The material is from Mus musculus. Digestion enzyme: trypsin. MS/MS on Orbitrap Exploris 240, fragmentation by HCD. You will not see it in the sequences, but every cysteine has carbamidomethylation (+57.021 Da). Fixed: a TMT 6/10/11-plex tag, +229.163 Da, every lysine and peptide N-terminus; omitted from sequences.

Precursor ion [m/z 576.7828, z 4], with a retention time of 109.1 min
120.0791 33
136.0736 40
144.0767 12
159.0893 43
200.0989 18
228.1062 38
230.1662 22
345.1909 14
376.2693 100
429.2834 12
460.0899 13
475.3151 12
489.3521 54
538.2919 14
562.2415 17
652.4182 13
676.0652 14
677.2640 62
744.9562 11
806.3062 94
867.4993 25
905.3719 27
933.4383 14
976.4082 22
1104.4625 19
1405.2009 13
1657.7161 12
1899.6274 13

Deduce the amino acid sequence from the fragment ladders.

For the precursor at m/z 576.7828 in charge state 4+, the neutral mass is 2303.102 Da.

The y ladder begins at 19.018 (water plus a proton) and is read from the C-terminus:
y1 376.2693: +357.2515 = K(+229.16)
y2 489.3521: +113.0828 = L/I
y3 652.4182: +163.0661 = Y
y5 867.4993: +215.0811 = tentatively N + T, or Q + S, order unknown
The gap from the last y ion to the whole peptide (MH+) is 1436.61, which corresponds to a gap of unknown composition

b ladder, starting at 1.007 for a proton, read from the N-terminus:
b1 345.1909: +344.1836 = D with the terminal +229.16
b3 562.2415: +217.0506 = tentatively C(+57.02) + G, order unknown
b4 677.2640: +115.0225 = D
b5 806.3062: +129.0422 = E
b6 905.3719: +99.0657 = V
b7 976.4082: +71.0363 = A
b8 1104.4625: +128.0543 = Q

b 1104.4625 plus y 867.4993 differs from the neutral mass plus two protons by 333.15 = tentatively F + W, order unknown

That gives D(217.0506 Da)DEVAQ(333.15 Da)(215.0811 Da)YLK; these steps do not settle the rest. Read L as L or I.

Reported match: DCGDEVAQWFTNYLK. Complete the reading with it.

217.0506 Da is C[Carbamidomethyl]G, whose residues add up to 217.052.
333.15 Da is WF, whose residues add up to 333.148.
215.0811 Da is TN, whose residues add up to 215.091.
Its calculated mass is 2303.130 Da, and the precursor gives 2303.102.

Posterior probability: 99%
Explained peaks:
* 120.08 = imm(F)
* 136.07 = imm(Y)
* 159.09 = imm(W)
* 200.10 = internal-AQ
* 230.17 = intact tag
* 345.19 = b1
* 376.27 = y1
* 489.35 = y2
* 562.24 = b3
* 652.42 = y3
* 677.26 = b4
* 806.31 = b5
* 867.50 = y5
* 905.37 = b6
* 976.41 = b7
* 1104.46 = b8